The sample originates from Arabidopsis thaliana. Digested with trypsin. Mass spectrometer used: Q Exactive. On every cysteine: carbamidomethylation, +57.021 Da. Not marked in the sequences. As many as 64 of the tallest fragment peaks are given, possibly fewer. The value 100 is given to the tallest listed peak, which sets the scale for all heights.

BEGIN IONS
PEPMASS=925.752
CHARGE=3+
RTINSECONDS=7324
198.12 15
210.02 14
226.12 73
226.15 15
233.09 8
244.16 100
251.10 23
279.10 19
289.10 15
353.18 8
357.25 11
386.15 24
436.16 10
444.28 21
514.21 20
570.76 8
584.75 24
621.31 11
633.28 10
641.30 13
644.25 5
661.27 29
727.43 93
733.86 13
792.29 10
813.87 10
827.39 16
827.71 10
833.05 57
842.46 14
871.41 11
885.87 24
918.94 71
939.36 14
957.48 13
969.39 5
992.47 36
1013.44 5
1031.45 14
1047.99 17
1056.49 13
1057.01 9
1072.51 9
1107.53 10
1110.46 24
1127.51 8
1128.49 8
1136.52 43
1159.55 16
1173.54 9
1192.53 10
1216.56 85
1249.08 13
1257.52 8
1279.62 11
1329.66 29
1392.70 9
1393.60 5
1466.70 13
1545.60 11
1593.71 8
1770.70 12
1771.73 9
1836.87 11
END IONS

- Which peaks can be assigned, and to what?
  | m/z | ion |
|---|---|
| 244.16 | y2 +PK |
| 357.25 | y3 +L |
| 444.28 | y4 +S |
| 727.43 | y7 +PSV |
| 842.46 | y8 +D |
| 957.48 | y9 +D |
| 1072.51 | y10 +D |
| 1159.55 | y11 +S |
| 1216.56 | y12 +G |
| 1329.66 | y13 +L |
| 1466.70 | y14 +H |
| 733.86 | y14++ |
| 813.87 | y15++ +C |
| 1836.87 | y17 +PL |
| 918.94 | y17++ |
| 992.47 | y18++ +F |
| 1056.49 | y19++ +Q |
| 1136.52 | y20++ +C |
| 1249.08 | y22++ +PQ |
| 833.05 | y22+++ |
| 279.10 | b2 +YD |
| 792.29 | b6 |
| 939.36 | b7 +F |
| 1047.99 | y19-NH3++ |
| 1127.51 | y20-H2O++ |
| 1257.52 | b22-H2O++ |
| 251.10 | a2 |
| 198.12 | PQ-CO internal |
| 226.12 | PQ internal |
| 289.10 | QC internal |
| 386.15 | PQC internal |
| 436.16 | CQF internal |
| 514.21 | PQCQ internal |
| 621.31 | PLCHL internal |
| 661.27 | PQCQF internal |

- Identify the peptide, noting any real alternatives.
  YDPQCQFPLCHLGSDDDPSVSLPK
Conf.: very strong
Other candidates: none found